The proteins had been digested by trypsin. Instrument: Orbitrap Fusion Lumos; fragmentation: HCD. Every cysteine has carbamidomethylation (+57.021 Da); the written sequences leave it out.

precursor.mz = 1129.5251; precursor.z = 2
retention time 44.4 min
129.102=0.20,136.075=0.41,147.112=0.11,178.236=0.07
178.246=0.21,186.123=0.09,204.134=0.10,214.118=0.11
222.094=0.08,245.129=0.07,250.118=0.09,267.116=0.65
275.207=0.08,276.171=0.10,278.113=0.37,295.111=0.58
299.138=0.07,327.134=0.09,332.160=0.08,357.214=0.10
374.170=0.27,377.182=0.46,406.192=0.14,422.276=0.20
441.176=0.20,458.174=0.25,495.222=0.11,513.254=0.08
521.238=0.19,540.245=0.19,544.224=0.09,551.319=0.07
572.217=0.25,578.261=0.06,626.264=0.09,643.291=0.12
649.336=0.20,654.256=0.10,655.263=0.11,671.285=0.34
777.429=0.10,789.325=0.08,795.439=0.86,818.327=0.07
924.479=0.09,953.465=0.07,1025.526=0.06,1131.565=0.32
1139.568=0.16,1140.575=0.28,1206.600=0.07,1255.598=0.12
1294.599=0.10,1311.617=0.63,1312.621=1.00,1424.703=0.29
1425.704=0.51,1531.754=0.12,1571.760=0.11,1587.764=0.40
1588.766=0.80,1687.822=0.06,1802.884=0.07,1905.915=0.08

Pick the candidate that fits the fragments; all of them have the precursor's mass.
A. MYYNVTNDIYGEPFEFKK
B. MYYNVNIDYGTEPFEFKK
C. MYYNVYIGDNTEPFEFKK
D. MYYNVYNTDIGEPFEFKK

It's C: MYYNVYIGDNTEPFEFKK.

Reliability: near certain
Peak assignments: 147.11 is y1+; 275.21 is y2+; 422.28 is y3+; 551.32 is y4+; 795.44 is y6+; 924.48 is y7+; 1025.53 is y8+; 1139.57 is y9+; 1311.62 is y11+; 1424.70 is y12+; 1587.76 is y13+; 295.11 is b2+; 458.17 is b3+; 572.22 is b4+; 671.29 is b5+; 129.10 is y1-H2O+; 777.43 is y6-H2O+; 1294.60 is y11-NH3+; 654.26 is b5-NH3+; 267.12 is a2+; 544.22 is a4+; 643.29 is a5+; 186.12 is internal NV-CO; 214.12 is internal NV; 245.13 is internal PF; 250.12 is internal YN-CO; 276.17 is internal FK; 278.11 is internal YN; 299.14 is internal YY-CO; 327.13 is internal YY; 374.17 is internal EPF; 377.18 is internal YNV; 441.18 is internal YYN; 521.24 is internal PFEF; 540.25 is internal YYNV; 649.34 is internal PFEFK; 136.08 is Imm-Y; 1312.62 is y11+ iso1